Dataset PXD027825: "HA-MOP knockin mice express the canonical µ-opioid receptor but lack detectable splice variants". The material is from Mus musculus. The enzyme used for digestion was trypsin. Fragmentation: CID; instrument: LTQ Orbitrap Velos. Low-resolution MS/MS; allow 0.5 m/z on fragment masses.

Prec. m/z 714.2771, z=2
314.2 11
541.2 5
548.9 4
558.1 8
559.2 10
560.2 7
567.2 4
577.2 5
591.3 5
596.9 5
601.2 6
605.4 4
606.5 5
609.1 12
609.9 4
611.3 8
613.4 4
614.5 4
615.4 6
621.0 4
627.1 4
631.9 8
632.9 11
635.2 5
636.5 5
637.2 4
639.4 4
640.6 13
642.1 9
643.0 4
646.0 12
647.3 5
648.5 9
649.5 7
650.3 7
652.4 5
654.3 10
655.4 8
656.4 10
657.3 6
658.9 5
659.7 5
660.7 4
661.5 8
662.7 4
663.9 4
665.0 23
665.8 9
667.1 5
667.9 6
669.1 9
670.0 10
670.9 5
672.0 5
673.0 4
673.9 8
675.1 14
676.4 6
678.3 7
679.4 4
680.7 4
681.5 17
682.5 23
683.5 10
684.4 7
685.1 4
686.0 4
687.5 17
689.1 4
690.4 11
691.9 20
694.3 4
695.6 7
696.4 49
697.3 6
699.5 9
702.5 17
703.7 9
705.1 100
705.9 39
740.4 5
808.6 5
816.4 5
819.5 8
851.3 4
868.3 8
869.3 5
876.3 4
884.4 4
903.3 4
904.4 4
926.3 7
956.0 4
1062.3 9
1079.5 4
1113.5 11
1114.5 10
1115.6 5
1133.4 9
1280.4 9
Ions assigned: 609.1 (y5), 609.9 (y5 M+1), 690.4 (b7), 705.1 (parent-H2O^2), 819.5 (b8), 926.3 (y8), 1062.3 (b10), 1133.4 (b11), 1280.4 (b12)
Candidates:
#1 DIGSESTEDQAM[+15.9949]E: 40%
Measured neutral mass: 1426.540 Da